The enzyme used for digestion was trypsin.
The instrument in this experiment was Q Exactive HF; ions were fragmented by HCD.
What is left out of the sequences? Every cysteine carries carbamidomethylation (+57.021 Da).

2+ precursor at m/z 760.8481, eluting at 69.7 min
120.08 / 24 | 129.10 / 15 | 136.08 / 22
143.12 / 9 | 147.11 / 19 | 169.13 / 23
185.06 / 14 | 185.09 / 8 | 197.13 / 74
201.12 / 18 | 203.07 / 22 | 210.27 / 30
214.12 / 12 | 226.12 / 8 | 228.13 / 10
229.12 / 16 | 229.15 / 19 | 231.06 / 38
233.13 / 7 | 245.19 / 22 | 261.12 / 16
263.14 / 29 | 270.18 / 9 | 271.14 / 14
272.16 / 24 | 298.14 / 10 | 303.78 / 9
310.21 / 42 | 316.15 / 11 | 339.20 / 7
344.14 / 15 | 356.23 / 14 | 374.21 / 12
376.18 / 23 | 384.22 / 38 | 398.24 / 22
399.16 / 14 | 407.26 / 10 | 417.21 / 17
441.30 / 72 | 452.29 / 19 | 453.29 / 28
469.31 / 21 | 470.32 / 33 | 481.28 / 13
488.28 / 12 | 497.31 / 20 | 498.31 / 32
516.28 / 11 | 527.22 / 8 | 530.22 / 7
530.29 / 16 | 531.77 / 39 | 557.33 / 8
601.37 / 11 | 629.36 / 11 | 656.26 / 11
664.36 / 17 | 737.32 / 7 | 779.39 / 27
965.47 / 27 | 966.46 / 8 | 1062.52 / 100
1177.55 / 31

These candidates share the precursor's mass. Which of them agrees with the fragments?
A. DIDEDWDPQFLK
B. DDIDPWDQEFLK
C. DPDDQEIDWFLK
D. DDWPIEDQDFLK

(B)

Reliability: 99%
Peak annotations: 120.08 (immonium F) | 129.10 (y_1-H2O) | 147.11 (y_1) | 203.07 (a_2) | 231.06 (b_2) | 316.15 (a_3) | 344.14 (b_3) | 399.16 (DPW internal) | 407.26 (y_3) | 527.22 (PWDQ internal) | 531.77 (y_8^2+) | 656.26 (PWDQE internal) | 664.36 (y_5) | 779.39 (y_6) | 965.47 (y_7) | 1062.52 (y_8) | 1177.55 (y_9)